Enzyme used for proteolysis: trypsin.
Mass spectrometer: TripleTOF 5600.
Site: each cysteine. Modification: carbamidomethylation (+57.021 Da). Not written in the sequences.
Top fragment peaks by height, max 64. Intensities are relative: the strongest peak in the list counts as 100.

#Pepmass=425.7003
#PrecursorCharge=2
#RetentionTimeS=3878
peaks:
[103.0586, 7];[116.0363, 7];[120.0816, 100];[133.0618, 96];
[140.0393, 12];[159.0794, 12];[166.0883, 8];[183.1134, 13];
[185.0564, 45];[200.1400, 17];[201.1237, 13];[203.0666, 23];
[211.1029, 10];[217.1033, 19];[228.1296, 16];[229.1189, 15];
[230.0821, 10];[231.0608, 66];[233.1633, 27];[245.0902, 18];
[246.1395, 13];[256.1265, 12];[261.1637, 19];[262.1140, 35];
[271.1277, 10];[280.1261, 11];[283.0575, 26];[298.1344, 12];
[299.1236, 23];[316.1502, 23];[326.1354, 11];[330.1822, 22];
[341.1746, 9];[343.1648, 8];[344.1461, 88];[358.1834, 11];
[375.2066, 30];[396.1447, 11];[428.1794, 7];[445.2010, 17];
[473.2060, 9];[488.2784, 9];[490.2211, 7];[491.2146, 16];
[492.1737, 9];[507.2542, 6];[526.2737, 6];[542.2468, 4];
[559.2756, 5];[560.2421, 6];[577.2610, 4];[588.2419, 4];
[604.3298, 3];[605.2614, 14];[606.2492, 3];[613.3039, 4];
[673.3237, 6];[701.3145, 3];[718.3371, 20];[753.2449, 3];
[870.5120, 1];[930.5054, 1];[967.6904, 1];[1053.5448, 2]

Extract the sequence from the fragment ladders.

Charge 2+ and m/z 425.7003 put the neutral mass of the precursor at 849.386 Da.

b ions in order from the N-terminus, measured from a proton (1.007):
b2 231.0608: +230.0535 = tentatively D + D
b3 344.1461: +113.0853 = L/I
b4 491.2146: +147.0685 = F
b5 605.2614: +114.0468 = N
b6 718.3371: +113.0757 = L/I
The last b ion falls 114.05 short of MH+ minus water, which corresponds to N

What the steps support is <230.0535>LFNLN; they leave the rest open. Any L could be I.

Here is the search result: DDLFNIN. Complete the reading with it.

230.0535: DD, 230.054 by calculation
Its calculated mass is 849.387 Da, and the precursor gives 849.386.

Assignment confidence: 95%
Explained peaks:
ion	m/z
immonium F	120.0816
y1	133.0618
b3	344.1461
b2	231.0608
int. LFN	375.2066
a2	203.0666
a3	316.1502
b6	718.3371
b4	491.2146
y2-NH3	229.1189
b5	605.2614
b3-H2O	326.1354
b4-H2O	473.2060
y3-NH3	343.1648
y1-NH3	116.0363
y4-NH3	490.2211
y4	507.2542
a5	577.2610
b6-NH3	701.3145